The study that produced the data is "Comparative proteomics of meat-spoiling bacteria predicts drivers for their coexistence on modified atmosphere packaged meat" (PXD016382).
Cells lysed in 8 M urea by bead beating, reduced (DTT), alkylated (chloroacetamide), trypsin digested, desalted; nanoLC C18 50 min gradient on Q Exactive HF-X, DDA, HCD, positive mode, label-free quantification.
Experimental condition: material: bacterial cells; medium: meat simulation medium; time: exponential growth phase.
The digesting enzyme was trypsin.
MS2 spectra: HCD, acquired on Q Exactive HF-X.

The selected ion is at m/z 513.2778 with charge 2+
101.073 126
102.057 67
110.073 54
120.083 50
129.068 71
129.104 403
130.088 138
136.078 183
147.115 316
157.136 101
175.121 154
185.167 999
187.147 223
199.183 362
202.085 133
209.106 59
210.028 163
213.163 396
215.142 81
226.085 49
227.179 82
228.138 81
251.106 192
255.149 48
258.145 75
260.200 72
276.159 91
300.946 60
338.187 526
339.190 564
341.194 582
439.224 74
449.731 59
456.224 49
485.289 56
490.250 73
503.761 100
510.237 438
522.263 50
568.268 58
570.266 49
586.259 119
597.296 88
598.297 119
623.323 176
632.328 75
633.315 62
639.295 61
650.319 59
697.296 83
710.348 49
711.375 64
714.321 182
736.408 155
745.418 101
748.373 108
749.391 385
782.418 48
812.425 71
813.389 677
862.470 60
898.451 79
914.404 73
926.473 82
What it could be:
* VIVQM[Oxidation]YEK: 0.99
Formula: C46H76N10O14S
Calculated mass: 1024.5263 Da
Precursor error: +14.3 ppm
Backbone bonds with an ion: 7 of 7
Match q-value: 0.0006
Protein: DNA ligase (ligA, A0AAW9K8S4)
Location: 458-465
Protein's organism: Carnobacterium maltaromaticum
Observed mass: 1024.541 Da
Order not fixed by the main ion series: none
Peaks accounted for: 101.073 [Imm-Q] | 102.057 [Imm-E] | 129.104 [y1-H2O] | 130.088 [y1-NH3] | 136.078 [Imm-Y] | 147.115 [y1] | 185.167 [a2] | 213.163 [b2] | 258.145 [y2-H2O] | 276.159 [y2] | 439.224 [y3] | 522.263 [y4-CH4SO] | 586.259 [y4] | 650.319 [y5-CH4SO] | 697.296 [y5-NH3] | 714.321 [y5] | 749.391 [y6-CH4SO] | 813.389 [y6] | 926.473 [y7]